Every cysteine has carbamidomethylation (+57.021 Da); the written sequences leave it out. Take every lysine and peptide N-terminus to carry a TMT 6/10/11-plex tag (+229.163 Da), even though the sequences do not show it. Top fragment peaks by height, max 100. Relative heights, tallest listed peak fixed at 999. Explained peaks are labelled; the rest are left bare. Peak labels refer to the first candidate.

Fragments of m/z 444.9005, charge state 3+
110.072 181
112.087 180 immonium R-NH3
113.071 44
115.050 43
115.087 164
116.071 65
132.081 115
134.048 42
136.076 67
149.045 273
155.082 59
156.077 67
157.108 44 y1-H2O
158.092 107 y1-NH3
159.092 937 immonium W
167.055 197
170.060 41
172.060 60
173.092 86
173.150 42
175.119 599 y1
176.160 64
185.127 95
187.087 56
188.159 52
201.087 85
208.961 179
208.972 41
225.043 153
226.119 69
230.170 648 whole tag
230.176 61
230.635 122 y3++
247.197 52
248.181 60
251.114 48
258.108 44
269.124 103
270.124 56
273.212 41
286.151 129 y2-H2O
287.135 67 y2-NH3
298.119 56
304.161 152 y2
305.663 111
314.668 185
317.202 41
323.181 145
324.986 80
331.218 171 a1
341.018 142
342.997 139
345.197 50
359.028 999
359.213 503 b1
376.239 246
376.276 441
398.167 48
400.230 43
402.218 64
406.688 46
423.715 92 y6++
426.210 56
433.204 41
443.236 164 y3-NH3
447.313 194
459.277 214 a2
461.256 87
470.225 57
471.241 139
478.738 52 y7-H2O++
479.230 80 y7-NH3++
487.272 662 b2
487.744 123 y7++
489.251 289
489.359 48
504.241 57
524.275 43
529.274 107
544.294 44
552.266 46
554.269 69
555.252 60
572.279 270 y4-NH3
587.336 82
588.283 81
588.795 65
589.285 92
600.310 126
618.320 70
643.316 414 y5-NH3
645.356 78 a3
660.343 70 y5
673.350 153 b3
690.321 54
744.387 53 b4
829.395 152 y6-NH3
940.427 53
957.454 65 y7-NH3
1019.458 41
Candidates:
1. EQWAERER (confidence 99%)
Modified residues: only the fixed ones
Calculated monoisotopic mass: 1331.6785 Da
Precursor mass error: +0.9 ppm
Matched intensity: 45%
Organism: Homo sapiens
Observed mass: 1331.680 Da

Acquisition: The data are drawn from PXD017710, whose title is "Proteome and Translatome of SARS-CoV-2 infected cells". Taxon: Homo sapiens. Conditions of this sample: run type: fraction series; material: cells; fraction: 1. Proteolytic enzyme: trypsin. Precursors were fragmented using HCD; instrument: Q Exactive HF.